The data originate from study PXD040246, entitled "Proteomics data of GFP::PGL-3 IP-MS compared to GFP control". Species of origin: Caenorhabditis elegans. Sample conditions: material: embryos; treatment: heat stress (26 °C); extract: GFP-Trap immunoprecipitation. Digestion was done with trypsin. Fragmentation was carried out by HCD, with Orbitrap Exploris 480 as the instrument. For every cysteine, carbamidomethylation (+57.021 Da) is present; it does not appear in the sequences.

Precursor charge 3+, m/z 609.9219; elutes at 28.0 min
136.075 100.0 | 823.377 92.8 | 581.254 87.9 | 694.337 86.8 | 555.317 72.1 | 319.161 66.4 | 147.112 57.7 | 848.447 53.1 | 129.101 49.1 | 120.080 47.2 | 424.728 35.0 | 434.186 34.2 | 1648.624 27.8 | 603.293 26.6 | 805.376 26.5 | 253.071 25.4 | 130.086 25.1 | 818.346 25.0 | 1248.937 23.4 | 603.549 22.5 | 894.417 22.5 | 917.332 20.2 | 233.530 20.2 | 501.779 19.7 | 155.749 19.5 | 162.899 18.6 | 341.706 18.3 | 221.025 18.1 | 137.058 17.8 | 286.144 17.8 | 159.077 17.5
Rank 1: ASENSESNDAELFDGDK [very high, 99%]
Calculated monoisotopic mass: 1826.7442 Da
Bonds covered: 8 of 16
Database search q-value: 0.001
Organism: Caenorhabditis elegans
Residues the ladder does not order: A1-S2, E3-D9, G15-D16
Peak identities:
* 120.080 = imm. F
* 129.101 = y1-H2O+
* 130.086 = y1-NH3+
* 147.112 = y1+
* 159.077 = b2+
* 319.161 = y3+
* 434.186 = y4+
* 581.254 = y5+
* 694.337 = y6+
* 805.376 = y7-H2O+
* 823.377 = y7+
* 894.417 = y8+